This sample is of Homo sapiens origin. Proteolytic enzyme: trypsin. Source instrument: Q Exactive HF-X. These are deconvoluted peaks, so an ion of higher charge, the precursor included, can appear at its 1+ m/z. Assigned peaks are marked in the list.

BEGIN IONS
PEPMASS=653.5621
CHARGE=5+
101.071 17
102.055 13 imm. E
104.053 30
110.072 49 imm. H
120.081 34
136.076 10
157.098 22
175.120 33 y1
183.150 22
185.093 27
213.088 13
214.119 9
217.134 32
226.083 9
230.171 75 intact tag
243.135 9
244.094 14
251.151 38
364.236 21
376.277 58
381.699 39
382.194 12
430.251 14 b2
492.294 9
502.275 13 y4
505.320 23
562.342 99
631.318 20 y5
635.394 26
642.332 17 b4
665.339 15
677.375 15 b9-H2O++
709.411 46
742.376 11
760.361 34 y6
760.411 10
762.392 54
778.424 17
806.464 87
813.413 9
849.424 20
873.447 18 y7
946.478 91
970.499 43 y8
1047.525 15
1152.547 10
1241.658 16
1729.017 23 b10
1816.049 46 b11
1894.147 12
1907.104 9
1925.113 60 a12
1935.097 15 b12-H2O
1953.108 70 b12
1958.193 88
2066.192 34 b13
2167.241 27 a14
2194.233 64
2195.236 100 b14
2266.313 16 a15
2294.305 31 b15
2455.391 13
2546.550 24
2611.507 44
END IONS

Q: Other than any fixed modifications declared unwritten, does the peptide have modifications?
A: Yes, modified as follows: a TMT 6/10/11-plex tag on the N-terminus, a TMT 6/10/11-plex tag on K8 and a TMT 6/10/11-plex tag on K10.

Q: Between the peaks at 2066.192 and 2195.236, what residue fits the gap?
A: Between the peaks lies a gap of 129.044, matching glutamate (E), for which the residue mass is 129.043.

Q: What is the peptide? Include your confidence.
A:
* (+229.16)-EAPDTAEK(+229.16)AK(+229.16)SHLEVPLEENVNR - 0.99